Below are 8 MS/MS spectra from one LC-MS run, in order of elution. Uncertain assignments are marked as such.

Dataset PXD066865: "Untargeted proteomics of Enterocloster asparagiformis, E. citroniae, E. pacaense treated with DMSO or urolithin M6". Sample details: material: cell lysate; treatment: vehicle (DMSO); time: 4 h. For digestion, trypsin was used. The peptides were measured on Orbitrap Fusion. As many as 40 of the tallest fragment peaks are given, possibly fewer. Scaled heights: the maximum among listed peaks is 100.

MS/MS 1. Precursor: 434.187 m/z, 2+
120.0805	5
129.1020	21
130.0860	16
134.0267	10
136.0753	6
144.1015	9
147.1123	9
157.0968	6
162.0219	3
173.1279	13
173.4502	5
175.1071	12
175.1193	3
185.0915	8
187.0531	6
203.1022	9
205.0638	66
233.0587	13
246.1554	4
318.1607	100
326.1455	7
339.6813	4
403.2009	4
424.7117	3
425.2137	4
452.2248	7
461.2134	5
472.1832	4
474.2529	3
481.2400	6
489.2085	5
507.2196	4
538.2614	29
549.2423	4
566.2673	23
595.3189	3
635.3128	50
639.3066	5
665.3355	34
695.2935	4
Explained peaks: y1 +K = 147.1123, y4 +GNY = 481.2400, y5 +G = 538.2614, y6 +P = 635.3128, y6^2+ = 318.1607, b2 +C[+58.0055]A = 233.0587, y1-H2O = 129.1020, y1-NH3 = 130.0860, a1 = 134.0267, a2 = 205.0638, internal PGGN = 326.1455, internal PGGNY = 489.2085, immonium Y = 136.0753
Peptide matches: {"C[+58.0055]APGGNYK": "90%"}
Protein match: Cell wall-binding repeat protein (CLOSTASPAR_01854, C0CXX9)

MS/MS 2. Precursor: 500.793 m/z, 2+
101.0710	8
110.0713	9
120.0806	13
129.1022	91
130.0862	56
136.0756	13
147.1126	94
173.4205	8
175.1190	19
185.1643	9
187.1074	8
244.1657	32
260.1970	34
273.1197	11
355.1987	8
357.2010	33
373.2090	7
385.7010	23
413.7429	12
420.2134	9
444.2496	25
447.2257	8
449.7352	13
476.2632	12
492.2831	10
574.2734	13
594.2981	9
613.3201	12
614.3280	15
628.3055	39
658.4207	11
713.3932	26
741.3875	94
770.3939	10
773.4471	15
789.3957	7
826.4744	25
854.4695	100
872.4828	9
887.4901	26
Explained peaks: y1 +K = 147.1126, y2 +L = 260.1970, y5 +REI = 658.4207, y6 +D = 773.4471, y7 +N = 887.4901, y7^2+ = 444.2496, b5 = 628.3055, b6 +I = 741.3875, b7 +L = 854.4695, y1-H2O = 129.1022, y1-NH3 = 130.0862, a6 = 713.3932, a7 = 826.4744, precursor-NH3^2+ = 492.2831
Peptide matches: {"INDREILK": "99%"}

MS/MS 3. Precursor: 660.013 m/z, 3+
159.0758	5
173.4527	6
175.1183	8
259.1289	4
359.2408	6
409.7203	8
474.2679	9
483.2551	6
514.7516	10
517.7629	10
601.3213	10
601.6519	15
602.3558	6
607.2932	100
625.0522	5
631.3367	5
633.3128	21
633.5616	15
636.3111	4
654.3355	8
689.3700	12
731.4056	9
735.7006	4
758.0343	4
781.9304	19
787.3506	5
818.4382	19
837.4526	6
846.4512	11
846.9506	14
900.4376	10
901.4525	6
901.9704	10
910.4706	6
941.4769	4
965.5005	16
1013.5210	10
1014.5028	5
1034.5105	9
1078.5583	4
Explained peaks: y1 +R = 175.1183, y3 +LA = 359.2408, y4 +D = 474.2679, y5 +K = 602.3558, y6 +E = 731.4056, y7 +S = 818.4382, y7^2+ = 409.7203, y8 +F = 965.5005, y8^2+ = 483.2551, y12^2+ = 689.3700, y14^2+ +GK = 781.9304, y15^2+ +E = 846.4512, y16^2+ +Q = 910.4706, b2 +SA = 159.0758, b8 = 787.3506, b9 +L = 900.4376, b10 +L = 1013.5210, y15-H2O^2+ = 837.4526, y16-NH3^2+ = 901.9704, precursor-NH3^3+ = 654.3355, y15^2+ isotope = 846.9506
Peptide matches: {"SAQEGKGELLFSEKDLAR": "99%"}
Protein match: V-type ATP synthase subunit E (WMQ36_04720, A0ABV1D1K1)

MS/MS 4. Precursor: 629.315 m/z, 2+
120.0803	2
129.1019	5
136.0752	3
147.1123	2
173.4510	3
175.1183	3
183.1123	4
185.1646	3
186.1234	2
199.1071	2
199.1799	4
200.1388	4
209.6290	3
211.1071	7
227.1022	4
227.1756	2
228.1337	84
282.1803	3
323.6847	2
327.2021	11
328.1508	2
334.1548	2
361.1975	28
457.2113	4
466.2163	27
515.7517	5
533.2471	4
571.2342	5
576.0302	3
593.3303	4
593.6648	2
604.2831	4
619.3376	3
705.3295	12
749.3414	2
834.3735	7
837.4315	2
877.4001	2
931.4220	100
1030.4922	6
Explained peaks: y1 +R = 175.1183, y2 +W = 361.1975, y4 +GD = 533.2471, y5 +A = 604.2831, y6 +T = 705.3295, y7 +E = 834.3735, y8 +P = 931.4220, y8^2+ = 466.2163, y9 +V = 1030.4922, y9^2+ = 515.7517, b2 +LN = 228.1337, b3 +V = 327.2021, y8-H2O^2+ = 457.2113, b2-NH3 = 211.1071, a2 = 200.1388, internal PE-CO = 199.1071, internal PE = 227.1022, internal PET = 328.1508, internal PETAGD = 571.2342
Peptide matches: {"LNVPETAGDWR": "99%"}
Protein match: ABC transporter substrate-binding protein (WMQ36_00060, A0ABV1CZ05)

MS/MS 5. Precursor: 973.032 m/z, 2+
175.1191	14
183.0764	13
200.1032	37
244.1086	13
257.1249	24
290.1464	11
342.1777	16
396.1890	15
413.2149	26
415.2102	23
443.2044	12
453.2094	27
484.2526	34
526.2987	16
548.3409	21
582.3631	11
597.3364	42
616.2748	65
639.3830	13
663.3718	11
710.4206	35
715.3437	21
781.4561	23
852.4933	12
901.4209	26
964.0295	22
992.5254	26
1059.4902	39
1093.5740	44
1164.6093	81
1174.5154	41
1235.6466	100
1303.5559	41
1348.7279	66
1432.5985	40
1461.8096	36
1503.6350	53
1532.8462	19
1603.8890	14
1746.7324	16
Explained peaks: y5 = 548.3409, y6 +D = 663.3718, y9 +SEI = 992.5254, y10 +T = 1093.5740, y11 +A = 1164.6093, y12 +A = 1235.6466, y13 +L = 1348.7279, y14 +L = 1461.8096, y15 +A = 1532.8462, y16 +A = 1603.8890, b4 = 342.1777, b5 +A = 413.2149, b6 +A = 484.2526, b7 +L = 597.3364, b8 +L = 710.4206, b9 +A = 781.4561, b10 +A = 852.4933, b5-NH3 = 396.1890, precursor-H2O^2+ = 964.0295, internal AQ = 200.1032
Peptide matches: {"AAAQAALLAATSEIDKATTK": "99%"}
Protein match: Small ribosomal subunit protein bS20 (rpsT, C0CYW2)

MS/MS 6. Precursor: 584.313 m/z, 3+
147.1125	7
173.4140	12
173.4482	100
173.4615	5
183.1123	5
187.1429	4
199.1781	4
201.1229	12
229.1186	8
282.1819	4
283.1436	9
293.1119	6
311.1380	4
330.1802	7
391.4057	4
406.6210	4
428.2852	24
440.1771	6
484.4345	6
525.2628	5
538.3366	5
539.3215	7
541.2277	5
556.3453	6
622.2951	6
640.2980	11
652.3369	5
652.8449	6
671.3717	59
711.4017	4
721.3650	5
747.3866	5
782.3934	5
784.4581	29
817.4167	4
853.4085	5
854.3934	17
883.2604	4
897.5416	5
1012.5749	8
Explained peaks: y1 +K = 147.1125, y4 +PAL = 428.2852, y5 +Q = 556.3453, y6 +D = 671.3717, y7 +L = 784.4581, y8 +L = 897.5416, y9 +D = 1012.5749, b2 +VT = 201.1229, b5 +FYE = 640.2980, b7 +VD = 854.3934, y5-NH3 = 539.3215, b2-H2O = 183.1123, b3-H2O = 330.1802, internal EV = 229.1186, internal PAL = 282.1819, internal FY-CO = 283.1436, internal YE = 293.1119, internal FY = 311.1380, internal TFYE = 541.2277
Peptide matches: {"VTFYEVDLLDQPALK": "99%"}
Protein match: UDP-glucose 4-epimerase (galE, A0A3E2VGP0)

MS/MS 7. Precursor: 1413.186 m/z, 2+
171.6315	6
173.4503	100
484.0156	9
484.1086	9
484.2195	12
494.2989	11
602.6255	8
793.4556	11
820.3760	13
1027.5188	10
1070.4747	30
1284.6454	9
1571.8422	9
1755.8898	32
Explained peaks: y4 = 494.2989, y7 +DAI = 793.4556, y12 = 1284.6454, y16 = 1755.8898, b9 = 1070.4747
Peptide matches: {"SYKDAYNEVPVQFAADAYDAIYAIK": "30%", "SYKDAYNEVPVQFAADAYDAIYALK": "30%"}
The sequence fits with Ile and with Leu.

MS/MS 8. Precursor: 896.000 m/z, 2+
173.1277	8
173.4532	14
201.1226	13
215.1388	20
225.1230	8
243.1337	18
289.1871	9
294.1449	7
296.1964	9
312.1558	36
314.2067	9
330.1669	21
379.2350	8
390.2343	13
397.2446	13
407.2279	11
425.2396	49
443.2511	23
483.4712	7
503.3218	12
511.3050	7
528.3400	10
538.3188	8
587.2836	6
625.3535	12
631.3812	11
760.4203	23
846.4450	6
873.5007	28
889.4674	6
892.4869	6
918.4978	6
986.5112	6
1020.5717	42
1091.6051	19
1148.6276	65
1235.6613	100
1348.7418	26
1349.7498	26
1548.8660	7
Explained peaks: y3 +AAK = 289.1871, y4 +T = 390.2343, y5 +L = 503.3218, y6 +Q = 631.3812, y7 +E = 760.4203, y8 +L = 873.5007, y9 +F = 1020.5717, y10 +A = 1091.6051, y11 +G = 1148.6276, y12 +S = 1235.6613, y13 +L = 1348.7418, y15 +SL = 1548.8660, b2 +EL = 243.1337, b3 +S = 330.1669, b4 +L = 443.2511, b9 = 918.4978, y2-NH3 = 201.1226, b2-H2O = 225.1230, b3-H2O = 312.1558, b4-H2O = 425.2396, b5-H2O = 538.3188, b6-H2O = 625.3535, a2 = 215.1388, internal LSL-H2O = 296.1964, internal LSL = 314.2067, y13 isotope = 1349.7498
Peptide matches: {"ELSLLSGAFLEQLTAAK": "99%"}